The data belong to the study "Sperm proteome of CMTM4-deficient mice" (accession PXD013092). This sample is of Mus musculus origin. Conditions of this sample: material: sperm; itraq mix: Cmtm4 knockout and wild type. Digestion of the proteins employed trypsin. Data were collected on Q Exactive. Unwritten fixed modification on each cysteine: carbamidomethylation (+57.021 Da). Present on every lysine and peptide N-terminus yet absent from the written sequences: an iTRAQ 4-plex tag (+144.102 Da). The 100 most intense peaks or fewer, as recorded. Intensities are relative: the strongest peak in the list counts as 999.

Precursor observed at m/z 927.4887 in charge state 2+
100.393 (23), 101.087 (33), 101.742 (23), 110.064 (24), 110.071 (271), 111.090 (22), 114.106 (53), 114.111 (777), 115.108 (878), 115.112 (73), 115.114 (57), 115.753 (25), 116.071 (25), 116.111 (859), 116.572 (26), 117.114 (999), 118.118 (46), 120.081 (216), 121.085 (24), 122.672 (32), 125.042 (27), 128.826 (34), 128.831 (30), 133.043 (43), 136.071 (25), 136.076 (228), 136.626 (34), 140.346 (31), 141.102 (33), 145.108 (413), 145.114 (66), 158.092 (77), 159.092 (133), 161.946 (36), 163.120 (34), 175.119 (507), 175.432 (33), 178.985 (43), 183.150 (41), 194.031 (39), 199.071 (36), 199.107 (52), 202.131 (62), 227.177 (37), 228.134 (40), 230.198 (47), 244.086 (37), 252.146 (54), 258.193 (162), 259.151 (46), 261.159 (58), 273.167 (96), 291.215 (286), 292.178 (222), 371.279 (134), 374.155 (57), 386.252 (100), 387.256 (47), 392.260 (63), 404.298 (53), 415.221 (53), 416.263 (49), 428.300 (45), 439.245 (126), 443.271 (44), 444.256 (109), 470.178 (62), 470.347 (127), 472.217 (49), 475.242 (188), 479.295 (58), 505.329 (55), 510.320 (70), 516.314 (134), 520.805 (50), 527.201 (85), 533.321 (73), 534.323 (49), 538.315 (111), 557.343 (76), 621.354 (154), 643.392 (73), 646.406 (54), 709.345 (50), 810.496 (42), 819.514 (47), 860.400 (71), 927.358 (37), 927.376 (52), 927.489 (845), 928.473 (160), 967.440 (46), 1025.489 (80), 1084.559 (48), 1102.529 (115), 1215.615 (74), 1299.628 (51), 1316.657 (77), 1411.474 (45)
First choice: FFVTLLEAQADYHR
P(correct): 99%
Chemical formula: C84[13C]3H128N21[15N]O23
Species: Mus musculus
Stretches of unproven order: L6-E7, A8-D11, Y12-H13
Annotated peaks: 175.119 -> y1, 475.242 -> y3, 860.400 -> y7, 1102.529 -> y9, 1215.615 -> y10, 1316.657 -> y11, 292.178 -> b1, 439.245 -> b2, 538.315 -> b3, 158.092 -> y1-NH3, 1299.628 -> y11-NH3, 621.354 -> b4-H2O, 510.320 -> a3, 927.489 -> p^2+, 110.071 -> Imm-H, 120.081 -> Imm-F, 136.076 -> Imm-Y, 145.108 -> cleaved tag, 114.106 -> tag reporter, 114.111 -> tag reporter, 115.108 -> tag reporter, 115.112 -> tag reporter, 115.114 -> tag reporter, 116.111 -> tag reporter, 117.114 -> tag reporter, 118.118 -> tag reporter isotope, 121.085 -> Imm-F isotope